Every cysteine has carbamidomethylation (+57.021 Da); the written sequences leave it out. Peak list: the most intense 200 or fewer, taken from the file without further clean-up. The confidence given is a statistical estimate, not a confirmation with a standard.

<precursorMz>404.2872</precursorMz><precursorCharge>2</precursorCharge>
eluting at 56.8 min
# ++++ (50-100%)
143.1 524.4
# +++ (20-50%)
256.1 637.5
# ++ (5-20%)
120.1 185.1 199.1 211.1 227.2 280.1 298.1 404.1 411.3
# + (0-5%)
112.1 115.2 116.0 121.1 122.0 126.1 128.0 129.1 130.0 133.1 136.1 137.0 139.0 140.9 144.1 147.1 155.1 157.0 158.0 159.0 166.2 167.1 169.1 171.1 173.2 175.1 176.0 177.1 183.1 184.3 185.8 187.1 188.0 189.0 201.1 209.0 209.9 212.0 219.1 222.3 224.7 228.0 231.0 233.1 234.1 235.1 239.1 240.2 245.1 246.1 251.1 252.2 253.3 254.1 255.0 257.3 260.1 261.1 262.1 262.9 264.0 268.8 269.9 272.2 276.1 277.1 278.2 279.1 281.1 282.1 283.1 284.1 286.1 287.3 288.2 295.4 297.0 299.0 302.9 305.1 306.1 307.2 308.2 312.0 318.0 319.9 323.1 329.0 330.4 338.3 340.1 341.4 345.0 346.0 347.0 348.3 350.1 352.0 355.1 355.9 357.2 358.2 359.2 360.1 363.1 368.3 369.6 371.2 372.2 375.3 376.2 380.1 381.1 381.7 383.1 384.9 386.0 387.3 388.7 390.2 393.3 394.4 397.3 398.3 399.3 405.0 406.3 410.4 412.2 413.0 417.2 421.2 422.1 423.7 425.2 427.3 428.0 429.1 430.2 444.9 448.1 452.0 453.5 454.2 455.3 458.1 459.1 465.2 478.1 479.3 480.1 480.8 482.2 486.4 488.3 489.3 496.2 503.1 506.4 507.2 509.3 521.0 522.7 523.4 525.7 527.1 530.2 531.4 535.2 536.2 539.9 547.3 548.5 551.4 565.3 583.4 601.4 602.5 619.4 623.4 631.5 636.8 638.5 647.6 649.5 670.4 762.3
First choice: GLLLLLR[Label:13C(6)15N(4)]
Posterior probability: 20%
Could also be: GLLILLR[Label:13C(6)15N(4)], 20%; GLILLIR[Label:13C(6)15N(4)], 20%; GLILLLR[Label:13C(6)15N(4)], 20%
Leucine and isoleucine cannot be told apart here.
Measured neutral mass: 806.560 Da
Explained peaks, assuming the first: 524.4 y4 | 143.1 a2 | 637.5 y5 | 256.1 a3 | 185.1 y1 | 411.3 y3 | 280.1 y2-H2O | 298.1 y2 | 506.4 y4-H2O | 167.1 y1-H2O | 393.3 y3-H2O | 284.1 b3 | 638.5 y5 M+1 | 412.2 y3 M+1 | 394.4 y3-H2O M+1 | 507.2 y4-H2O M+1

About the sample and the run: The sample was sourced from Homo sapiens. Experimental condition: strain: HEK293 Flp-In T-REx; material: whole cell lysate; medium: SILAC DMEM high glucose with 10% dialyzed FBS; time: 72 h after siRNA transfection; silac mix: TRABD siRNA versus non-targeting siRNA. Proteolysis: trypsin. The peptide ions were fragmented by HCD; the mass spectrometer was Orbitrap Ascend. The fragment scans are low resolution (about ±0.5 m/z).